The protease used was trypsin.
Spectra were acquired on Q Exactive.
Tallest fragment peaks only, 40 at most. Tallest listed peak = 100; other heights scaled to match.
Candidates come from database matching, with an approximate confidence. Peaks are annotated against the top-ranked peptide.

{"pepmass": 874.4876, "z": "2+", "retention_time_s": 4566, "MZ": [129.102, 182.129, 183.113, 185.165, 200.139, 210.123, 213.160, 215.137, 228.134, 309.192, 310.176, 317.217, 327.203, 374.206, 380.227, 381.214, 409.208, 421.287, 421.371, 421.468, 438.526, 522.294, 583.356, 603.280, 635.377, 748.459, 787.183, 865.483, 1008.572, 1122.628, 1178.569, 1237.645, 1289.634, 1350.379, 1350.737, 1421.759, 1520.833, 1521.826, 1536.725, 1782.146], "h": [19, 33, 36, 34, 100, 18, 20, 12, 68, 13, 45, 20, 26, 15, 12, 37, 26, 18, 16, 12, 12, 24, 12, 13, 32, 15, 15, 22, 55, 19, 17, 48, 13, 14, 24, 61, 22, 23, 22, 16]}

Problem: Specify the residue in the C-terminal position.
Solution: Lysine, written K.

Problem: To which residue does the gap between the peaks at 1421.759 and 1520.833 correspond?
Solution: The match is valine (V): gap 99.074, residue mass 99.068.

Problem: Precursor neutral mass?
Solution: M = (m/z − 1.00728) × 2 = 1746.961 Da.

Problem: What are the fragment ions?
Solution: 409.21 [y3] | 522.29 [y4] | 635.38 [y5] | 748.46 [y6] | 1008.57 [y8] | 1122.63 [y9] | 1237.65 [y10] | 1350.74 [y11] | 1421.76 [y12] | 1520.83 [y13] | 228.13 [b2] | 327.20 [b3] | 129.10 [y1-H2O] | 210.12 [b2-H2O] | 309.19 [b3-H2O] | 310.18 [b3-NH3] | 380.23 [b4-H2O] | 381.21 [b4-NH3] | 200.14 [a2] | 865.48 [p-H2O++] | 374.21 [PYI internal] | 1521.83 [y13 13C]

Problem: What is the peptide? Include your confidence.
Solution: QVVALDNPYILLFDK (very high)

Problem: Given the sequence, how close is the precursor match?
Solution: The calculated m/z is 874.4851, so the error is +2.9 ppm.

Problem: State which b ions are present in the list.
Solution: b2 and b3.